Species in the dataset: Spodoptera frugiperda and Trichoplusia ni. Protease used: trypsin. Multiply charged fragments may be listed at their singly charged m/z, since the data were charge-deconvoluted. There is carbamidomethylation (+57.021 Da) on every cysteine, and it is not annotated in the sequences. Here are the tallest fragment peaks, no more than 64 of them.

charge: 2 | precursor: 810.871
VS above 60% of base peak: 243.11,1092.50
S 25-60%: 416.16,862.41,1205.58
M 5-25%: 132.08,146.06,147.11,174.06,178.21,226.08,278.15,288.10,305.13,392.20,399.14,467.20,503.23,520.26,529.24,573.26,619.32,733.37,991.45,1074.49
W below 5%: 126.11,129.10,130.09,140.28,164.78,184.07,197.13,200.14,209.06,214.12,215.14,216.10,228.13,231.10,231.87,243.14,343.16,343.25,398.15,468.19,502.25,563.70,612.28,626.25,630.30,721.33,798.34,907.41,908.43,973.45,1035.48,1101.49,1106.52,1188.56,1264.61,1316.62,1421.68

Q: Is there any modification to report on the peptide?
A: Yes, the peptide is modified: acetylation on the N-terminus.

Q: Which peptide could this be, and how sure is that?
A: [Acetyl]-MNQITEENVQNMK
Match probability: 99%
Close rivals: -

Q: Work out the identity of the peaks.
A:
147.11: y_1
278.15: y_2
392.20: y_3
520.26: y_4
619.32: y_5
862.41: y_7
991.45: y_8
1092.50: y_9
1205.58: y_10
174.06: b_1
288.10: b_2
416.16: b_3
529.24: b_4
630.30: b_5
1101.49: b_9
129.10: y_1-H2O
130.09: y_1-NH3
502.25: y_4-H2O
503.23: y_4-NH3
973.45: y_8-H2O
1074.49: y_9-H2O
1188.56: y_10-NH3
1316.62: y_11-NH3
398.15: b_3-H2O
399.14: b_3-NH3
612.28: b_5-H2O
146.06: a_1
197.13: internal IT-H2O
200.14: internal VQ-CO
214.12: internal NV
215.14: internal IT
228.13: internal VQ
231.10: internal TE
243.11: internal NQ
343.16: internal ENV